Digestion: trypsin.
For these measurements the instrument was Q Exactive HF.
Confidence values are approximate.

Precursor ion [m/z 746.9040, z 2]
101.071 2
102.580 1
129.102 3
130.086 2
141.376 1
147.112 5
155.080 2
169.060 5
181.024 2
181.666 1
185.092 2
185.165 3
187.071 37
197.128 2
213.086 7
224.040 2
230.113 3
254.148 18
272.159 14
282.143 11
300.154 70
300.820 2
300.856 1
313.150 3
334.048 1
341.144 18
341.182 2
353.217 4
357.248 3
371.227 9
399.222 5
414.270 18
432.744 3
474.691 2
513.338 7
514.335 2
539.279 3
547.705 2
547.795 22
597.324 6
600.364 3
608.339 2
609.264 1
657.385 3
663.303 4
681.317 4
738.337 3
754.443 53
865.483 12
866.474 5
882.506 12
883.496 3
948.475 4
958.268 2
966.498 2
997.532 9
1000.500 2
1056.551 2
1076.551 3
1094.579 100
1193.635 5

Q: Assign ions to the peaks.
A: y1 +K at 147.112 | y3 +PI at 357.248 | y4 +G at 414.270 | y5 +V at 513.338 | y6 +S at 600.364 | y7 +G at 657.385 | y8 +P at 754.443 | y9 +Q at 882.506 | y10 +D at 997.532 | y11 +P at 1094.579 | y11++ at 547.795 | y12++ +V at 597.324 | b2 +EG at 187.071 | b3 +I at 300.154 | b4 +V at 399.222 | y1-H2O at 129.102 | y1-NH3 at 130.086 | y9-H2O++ at 432.744 | y11-NH3++ at 539.279 | b2-H2O at 169.060 | b3-H2O at 282.143 | a3 at 272.159 | a4 at 371.227 | internal PG at 155.080 | internal PD-CO at 185.092 | internal VP at 197.128 | internal PD at 213.086 | internal VGP at 254.148 | internal PDQ at 341.144 | internal PGSV at 341.182 | immonium Q at 101.071

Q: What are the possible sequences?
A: EGIVPDQPGSVGPIK - 99%

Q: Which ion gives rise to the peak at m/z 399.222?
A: m/z 399.222 is labelled b4, which refers to the first 4 residues (EGIV), charge 1+.

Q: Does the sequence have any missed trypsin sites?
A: No.

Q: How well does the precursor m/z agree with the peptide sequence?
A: Calc. m/z 746.9039, error +0.1 ppm.